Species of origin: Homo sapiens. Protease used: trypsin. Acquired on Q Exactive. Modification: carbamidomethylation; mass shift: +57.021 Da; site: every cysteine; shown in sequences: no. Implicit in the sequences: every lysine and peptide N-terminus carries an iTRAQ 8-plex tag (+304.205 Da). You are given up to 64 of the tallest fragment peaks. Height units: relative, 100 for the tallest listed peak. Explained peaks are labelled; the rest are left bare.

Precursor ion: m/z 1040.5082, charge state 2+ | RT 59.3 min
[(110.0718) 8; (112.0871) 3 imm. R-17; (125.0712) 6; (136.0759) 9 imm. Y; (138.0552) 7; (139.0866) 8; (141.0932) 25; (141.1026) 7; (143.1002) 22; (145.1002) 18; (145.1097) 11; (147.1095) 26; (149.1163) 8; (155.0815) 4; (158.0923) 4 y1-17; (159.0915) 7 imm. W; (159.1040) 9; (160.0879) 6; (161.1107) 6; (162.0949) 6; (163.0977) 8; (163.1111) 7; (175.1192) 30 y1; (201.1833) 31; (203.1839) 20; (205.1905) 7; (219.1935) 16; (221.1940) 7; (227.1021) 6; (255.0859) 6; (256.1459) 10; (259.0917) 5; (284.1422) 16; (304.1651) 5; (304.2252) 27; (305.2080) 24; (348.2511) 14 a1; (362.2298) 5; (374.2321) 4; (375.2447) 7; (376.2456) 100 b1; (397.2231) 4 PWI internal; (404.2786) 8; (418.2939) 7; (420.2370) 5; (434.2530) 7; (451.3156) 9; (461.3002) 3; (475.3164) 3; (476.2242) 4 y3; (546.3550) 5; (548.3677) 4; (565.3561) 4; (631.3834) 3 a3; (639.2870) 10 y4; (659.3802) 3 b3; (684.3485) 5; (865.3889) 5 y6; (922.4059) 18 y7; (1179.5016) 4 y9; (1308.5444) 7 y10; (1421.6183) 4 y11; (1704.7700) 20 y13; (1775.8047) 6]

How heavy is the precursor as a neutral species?
The calculation (m/z − 1.00728) × 2 returns 2079.002 Da.

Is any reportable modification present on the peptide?
Modifications to report: none.

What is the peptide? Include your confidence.
1) APWIEQEGPEYWDR: firm, 99%